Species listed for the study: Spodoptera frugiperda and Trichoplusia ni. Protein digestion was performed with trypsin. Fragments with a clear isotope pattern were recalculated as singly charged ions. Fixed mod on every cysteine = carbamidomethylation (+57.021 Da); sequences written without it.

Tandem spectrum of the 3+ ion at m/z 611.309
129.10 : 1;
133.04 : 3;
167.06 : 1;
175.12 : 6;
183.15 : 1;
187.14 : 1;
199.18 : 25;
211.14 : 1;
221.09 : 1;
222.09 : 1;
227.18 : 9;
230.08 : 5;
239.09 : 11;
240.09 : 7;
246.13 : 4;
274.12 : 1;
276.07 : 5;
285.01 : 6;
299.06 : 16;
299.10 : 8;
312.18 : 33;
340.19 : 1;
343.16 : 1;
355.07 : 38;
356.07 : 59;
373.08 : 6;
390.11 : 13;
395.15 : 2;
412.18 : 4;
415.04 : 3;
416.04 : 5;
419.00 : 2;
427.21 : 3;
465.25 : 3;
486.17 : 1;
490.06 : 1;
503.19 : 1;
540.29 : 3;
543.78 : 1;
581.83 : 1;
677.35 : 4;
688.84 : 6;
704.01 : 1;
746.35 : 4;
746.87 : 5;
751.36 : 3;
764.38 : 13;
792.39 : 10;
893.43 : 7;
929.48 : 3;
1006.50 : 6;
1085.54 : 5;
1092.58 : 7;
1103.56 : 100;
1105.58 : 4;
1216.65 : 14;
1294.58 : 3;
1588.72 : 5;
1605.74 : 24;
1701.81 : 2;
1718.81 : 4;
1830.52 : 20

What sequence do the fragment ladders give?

A precursor at m/z 611.309 with charge 3+ means a neutral mass of 1830.905 Da.

y series, read from the C-terminus, starting from water plus a proton (19.018):
y1 175.12: +156.10 = R
y2 312.18: +137.06 = H
y3 427.21: +115.03 = D
y4 540.29: +113.08 = L/I
y5 677.35: +137.06 = H
y6 764.38: +87.03 = S
y7 893.43: +129.05 = E
y8 1006.50: +113.07 = L/I
y9 1103.56: +97.06 = P
y10 1216.65: +113.09 = L/I
y 1605.74: +389.09 = a gap, left open
y 1718.81: +113.07 = L/I
Whole peptide (MH+) minus the last y ion: 113.10 = L/I

Putting the steps together: LL<389.09>LPLESHLDHR. This is not a full sequence. I and L are not distinguished.

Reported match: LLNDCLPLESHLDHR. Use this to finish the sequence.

The gap of 389.09 is NDC[+57.0215], calculated 389.101.
The peptide's calculated mass is 1830.905 Da.

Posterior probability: 99%
Identified fragments:
  133.04 immonium C(cam)
  175.12 y1
  183.15 int LP-CO
  199.18 a2
  211.14 int LP
  227.18 b2
  230.08 int ND
  246.13 int CL-CO
  274.12 int CL
  276.07 int DC
  312.18 y2
  340.19 int PLE
  343.16 int LND
  390.11 int NDC
  427.21 y3
  503.19 int LNDC
  540.29 y4
  543.78 y9-NH3++
  677.35 y5
  688.84 y11++
  746.35 y12++
  764.38 y6
  893.43 y7
  1006.50 y8
  1085.54 y9-H2O
  1103.56 y9
  1216.65 y10
  1588.72 y13-NH3
  1605.74 y13
  1701.81 y14-NH3
  1718.81 y14